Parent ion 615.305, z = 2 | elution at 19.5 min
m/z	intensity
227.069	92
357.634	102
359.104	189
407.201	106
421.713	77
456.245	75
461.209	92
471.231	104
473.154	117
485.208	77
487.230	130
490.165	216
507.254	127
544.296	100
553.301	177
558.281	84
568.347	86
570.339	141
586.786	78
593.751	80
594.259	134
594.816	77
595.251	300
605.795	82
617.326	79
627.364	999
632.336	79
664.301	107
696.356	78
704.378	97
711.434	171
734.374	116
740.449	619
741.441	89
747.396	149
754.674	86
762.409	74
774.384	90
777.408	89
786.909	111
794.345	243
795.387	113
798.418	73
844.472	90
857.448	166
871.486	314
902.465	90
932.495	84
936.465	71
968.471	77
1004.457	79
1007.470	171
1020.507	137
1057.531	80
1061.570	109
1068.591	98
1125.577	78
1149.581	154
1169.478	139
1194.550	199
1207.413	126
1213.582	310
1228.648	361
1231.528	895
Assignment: DNEMIGPGIQR, probability 90%
Formula: C50H84N16O18S
Monoisotopic mass: 1228.5870 Da
Matched intensity: 23%
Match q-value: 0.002
Precursor neutral mass: 1228.595 Da
Fragment matches:
y5 570.339
y6 627.364
y7 740.449
y8 871.486
b4 490.165

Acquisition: Sample species: Phytophthora nicotianae. Sample conditions: material: zoospore flagella membrane fraction; time: zoospore stage; medium: V8 liquid medium, then 2% water agar for 7 days, zoospores released in water; extract: membrane-enriched (Mem-PER), SDS-PAGE gel band in-gel tryptic digest. Cleavage enzyme: trypsin. Measured on timsTOF Pro.